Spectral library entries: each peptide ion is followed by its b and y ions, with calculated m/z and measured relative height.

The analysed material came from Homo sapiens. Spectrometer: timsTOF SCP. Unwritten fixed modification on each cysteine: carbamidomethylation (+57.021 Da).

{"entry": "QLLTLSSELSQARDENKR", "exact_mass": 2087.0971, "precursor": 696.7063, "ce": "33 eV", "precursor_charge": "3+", "Mz": [242.150, 355.234, 417.257, 444.736, 456.282, 552.281, 569.366, 608.823, 656.398, 673.345, 716.861, 760.377, 816.919, 817.427, 867.442, 923.984, 957.500, 980.527], "int": [155, 314, 278, 185, 413, 481, 150, 209, 377, 278, 571, 999, 544, 320, 799, 479, 170, 233], "ion": ["b2", "b3", "y3", "y7++", "b4", "y9++", "b5", "y10++", "b6", "y11++", "y12++", "y13++", "y14++", "y6", "y15++", "y16++", "b17++", "y17++"]}

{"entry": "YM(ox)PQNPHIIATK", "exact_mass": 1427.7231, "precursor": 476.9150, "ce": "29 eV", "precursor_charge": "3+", "Mz": [311.106, 319.198, 341.716, 390.242, 432.282, 447.264, 511.293, 545.366, 559.819, 650.260, 682.425, 779.477, 893.520], "int": [896, 651, 962, 999, 614, 688, 614, 370, 784, 148, 629, 925, 614], "ion": ["b2", "y3", "y6++", "y7++", "y4", "y8++", "y9++", "y5", "y10++", "b5", "y6", "y7", "y8"]}

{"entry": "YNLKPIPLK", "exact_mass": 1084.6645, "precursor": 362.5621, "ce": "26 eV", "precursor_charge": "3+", "Mz": [260.197, 278.114, 357.250, 470.334, 567.386, 616.345, 695.481, 729.429, 808.565], "int": [654, 536, 872, 999, 636, 218, 590, 309, 572], "ion": ["y2", "b2", "y3", "y4", "y5", "b5", "y6", "b6", "y7"]}

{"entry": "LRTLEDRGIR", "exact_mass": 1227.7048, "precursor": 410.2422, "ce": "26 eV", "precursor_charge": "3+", "Mz": [251.166, 270.192, 308.680, 345.224, 371.240, 373.201, 429.743, 442.751, 471.262, 480.267, 484.324, 501.326, 527.804, 613.367, 728.394, 858.479], "int": [387, 443, 999, 238, 266, 459, 508, 423, 274, 528, 362, 81, 415, 471, 391, 214], "ion": ["y4++", "b2", "y5++", "y3", "b3", "y6++", "y7++", "b7++", "b8++", "y8++", "b4", "y4", "b9++", "b5", "b6", "y7"]}

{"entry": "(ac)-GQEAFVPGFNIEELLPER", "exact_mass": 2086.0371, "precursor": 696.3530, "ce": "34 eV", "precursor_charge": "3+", "Mz": [314.195, 357.140, 428.178, 830.441, 865.959, 885.468], "int": [305, 433, 396, 719, 999, 652], "ion": ["y5++", "b3", "b4", "y14++", "y15++", "y7"]}

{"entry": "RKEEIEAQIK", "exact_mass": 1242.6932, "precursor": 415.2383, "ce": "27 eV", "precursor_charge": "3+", "Mz": [260.197, 272.148, 285.203, 328.690, 351.213, 388.255, 393.211, 414.246, 415.735, 428.730, 459.293, 492.759, 543.289, 544.303, 549.301, 588.335, 656.373, 701.419, 785.415, 830.462, 856.452, 984.511], "int": [346, 322, 174, 238, 259, 593, 500, 999, 427, 575, 183, 131, 497, 276, 253, 784, 337, 32, 90, 52, 372, 136], "ion": ["y2", "b4++", "b2", "b5++", "y6++", "y3", "b6++", "b3", "y7++", "b7++", "y4", "b8++", "b4", "y9++", "b9++", "y5", "b5", "y6", "b6", "y7", "b7", "b8"]}

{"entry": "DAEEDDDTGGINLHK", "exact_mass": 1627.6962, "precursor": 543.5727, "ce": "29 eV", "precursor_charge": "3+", "Mz": [284.172, 312.695, 316.114, 341.206, 369.716, 397.256, 420.240, 445.157, 477.754, 511.299, 535.267, 560.183, 592.781, 624.383, 657.302, 675.210, 681.404, 721.823, 738.426, 757.342, 790.237, 839.473, 954.500, 1069.527, 1184.554], "int": [693, 548, 685, 508, 519, 519, 794, 600, 721, 737, 999, 310, 326, 395, 387, 326, 926, 725, 814, 286, 270, 685, 254, 93, 387], "ion": ["y2", "y5++", "b3", "y6++", "y7++", "y3", "y8++", "b4", "y9++", "y4", "y10++", "b5", "y11++", "y5", "y12++", "b6", "y6", "y13++", "y7", "y14++", "b7", "y8", "y9", "y10", "y11"]}